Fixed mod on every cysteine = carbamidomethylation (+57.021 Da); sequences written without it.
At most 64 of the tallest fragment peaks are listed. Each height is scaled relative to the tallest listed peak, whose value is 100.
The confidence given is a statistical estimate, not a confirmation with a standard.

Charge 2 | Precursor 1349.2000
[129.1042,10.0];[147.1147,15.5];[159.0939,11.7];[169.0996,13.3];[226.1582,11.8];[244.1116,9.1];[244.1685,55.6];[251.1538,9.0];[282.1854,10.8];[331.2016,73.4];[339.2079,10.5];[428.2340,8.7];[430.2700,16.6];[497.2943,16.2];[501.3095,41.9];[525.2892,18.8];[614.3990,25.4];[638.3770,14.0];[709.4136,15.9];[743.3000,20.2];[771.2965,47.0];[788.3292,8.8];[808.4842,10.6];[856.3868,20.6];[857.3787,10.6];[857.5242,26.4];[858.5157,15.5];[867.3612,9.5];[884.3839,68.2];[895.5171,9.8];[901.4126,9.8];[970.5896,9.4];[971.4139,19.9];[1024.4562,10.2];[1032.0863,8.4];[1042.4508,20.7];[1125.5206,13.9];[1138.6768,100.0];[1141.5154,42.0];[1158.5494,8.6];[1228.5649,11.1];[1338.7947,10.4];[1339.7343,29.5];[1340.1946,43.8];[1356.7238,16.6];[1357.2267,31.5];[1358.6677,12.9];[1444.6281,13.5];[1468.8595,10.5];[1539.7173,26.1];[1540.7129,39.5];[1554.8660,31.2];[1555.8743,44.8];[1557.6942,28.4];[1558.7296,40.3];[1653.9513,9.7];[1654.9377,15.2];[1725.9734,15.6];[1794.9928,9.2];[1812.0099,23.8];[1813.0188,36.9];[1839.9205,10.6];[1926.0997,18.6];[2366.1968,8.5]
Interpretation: [Acetyl]-SNMFNHLSAVSESIPALGWIAVSPK
P(correct): 0.99
Modifications: acetylation on the N-terminus; Calculated monoisotopic mass: 2696.3632 Da; Precursor error: +8.2 ppm; Share of listed intensity explained: 46%; From protein: Adenylyl cyclase-associated protein 2 (CAP2, P40123); Residues: 127-151; Organism: Homo sapiens; Measured neutral mass: 2696.385 Da; Order not fixed by the main ion series: S1-L7, S8-A9, S11-E12, S13-I14, P15-A16, L17-W19
Annotated peaks:
m/z 1138.6768: y11
m/z 331.2016: y3
m/z 244.1685: y2
m/z 1555.8743: y15 M+1
m/z 1340.1946: p-H2O++
m/z 501.3095: y5
m/z 1813.0188: y18 M+1
m/z 1554.8660: y15
m/z 614.3990: y6
m/z 1812.0099: y18
m/z 525.2892: internal PALGW
m/z 430.2700: y4
m/z 147.1147: y1
m/z 638.3770: internal PALGWI
m/z 1125.5206: b10-H2O
m/z 226.1582: y2-H2O
m/z 159.0939: imm. W
m/z 282.1854: internal IPA
m/z 339.2079: internal PALG
m/z 1338.7947: y13
m/z 129.1042: y1-H2O
m/z 1653.9513: y16
m/z 970.5896: y9
m/z 1794.9928: y18-NH3
m/z 428.2340: internal ALGW

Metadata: The sample was sourced from Homo sapiens. MS/MS fragmentation: HCD.